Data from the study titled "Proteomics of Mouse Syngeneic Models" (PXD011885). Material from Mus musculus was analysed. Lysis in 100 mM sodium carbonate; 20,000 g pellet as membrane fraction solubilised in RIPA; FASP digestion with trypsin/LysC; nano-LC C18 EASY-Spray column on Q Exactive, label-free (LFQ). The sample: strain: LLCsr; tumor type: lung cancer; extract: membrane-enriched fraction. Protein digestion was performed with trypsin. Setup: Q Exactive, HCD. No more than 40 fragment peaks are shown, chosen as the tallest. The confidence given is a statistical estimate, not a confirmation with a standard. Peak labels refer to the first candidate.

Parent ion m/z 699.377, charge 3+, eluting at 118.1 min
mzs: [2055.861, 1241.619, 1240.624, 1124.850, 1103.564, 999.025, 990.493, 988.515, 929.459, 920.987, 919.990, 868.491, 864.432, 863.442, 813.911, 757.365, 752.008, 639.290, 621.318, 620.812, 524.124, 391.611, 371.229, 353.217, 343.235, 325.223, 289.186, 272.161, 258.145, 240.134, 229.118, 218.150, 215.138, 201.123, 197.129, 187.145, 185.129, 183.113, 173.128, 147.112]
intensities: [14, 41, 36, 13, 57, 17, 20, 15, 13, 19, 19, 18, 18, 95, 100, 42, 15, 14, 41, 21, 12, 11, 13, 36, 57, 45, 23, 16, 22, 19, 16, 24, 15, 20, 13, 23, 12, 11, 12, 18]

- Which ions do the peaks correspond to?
  y15++ at 813.911, y16++ at 863.442, a4 at 343.235, y11 at 1103.564, y14++ at 757.365, y12 M+1 at 1241.619, b4-H2O at 353.217, y12 at 1240.624, y2 at 218.150, y3 at 289.186, TL-CO internal at 187.145, b3 at 258.145, y12++ at 620.812, y2-NH3 at 201.123, y19-NH3++ at 990.493, y17++ at 919.990, b3-H2O at 240.134, y1 at 147.112, y19++ at 999.025, y3-NH3 at 272.161, y10 at 988.515, TL internal at 215.138, b4 at 371.229, TL-H2O internal at 197.129, AL internal at 185.129

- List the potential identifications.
  VGTLVLC[Carbamidomethyl]LHDSADALLEAAK 0.99